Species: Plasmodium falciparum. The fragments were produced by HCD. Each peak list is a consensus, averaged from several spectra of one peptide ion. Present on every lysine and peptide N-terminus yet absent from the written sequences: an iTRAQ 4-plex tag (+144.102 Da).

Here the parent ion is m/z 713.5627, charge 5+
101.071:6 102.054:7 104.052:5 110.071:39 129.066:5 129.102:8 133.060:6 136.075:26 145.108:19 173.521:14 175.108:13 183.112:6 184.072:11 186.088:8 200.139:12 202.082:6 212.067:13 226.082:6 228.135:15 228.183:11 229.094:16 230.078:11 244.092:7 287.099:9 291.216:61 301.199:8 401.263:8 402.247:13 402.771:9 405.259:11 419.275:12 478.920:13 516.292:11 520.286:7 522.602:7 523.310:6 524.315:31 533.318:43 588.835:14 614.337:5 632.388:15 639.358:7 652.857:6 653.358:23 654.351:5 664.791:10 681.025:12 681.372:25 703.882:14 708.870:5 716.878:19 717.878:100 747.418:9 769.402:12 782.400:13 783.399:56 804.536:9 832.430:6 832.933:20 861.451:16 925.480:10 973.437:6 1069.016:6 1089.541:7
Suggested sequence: KKDQDEEEMVGQNGNINLNNNDVNQK
Chance of being right: 0.99
Chemical formula: C135[13C]12H243N43[15N]4O53S; Explained intensity: 64%; Cleavages seen: 15 of 25; Order taken from the database: K1-D3, Q4-D5, G11-Q12, N13-L18
Assignments:
mz,ion
291.22,y1
419.28,y2
533.32,y3
632.39,y4
747.42,y5
861.45,y6
1089.54,y8
804.54,b3
402.77,b3^2
524.32,b5^2
588.84,b6^2
653.36,b7^2
717.88,b8^2
478.92,b8^3
783.40,b9^2
522.60,b9^3
832.93,b10^2
925.48,b12^2
401.26,y2-H2O
402.25,y2-NH3
516.29,y3-NH3
708.87,b8-H2O^2
186.09,int. GQ
200.14,int. NI-CO
202.08,int. ND-CO
228.14,int. NI
229.09,int. NN
230.08,int. ND
244.09,int. DQ
101.07,Q immonium
102.05,E immonium
104.05,M immonium
145.11,tag ion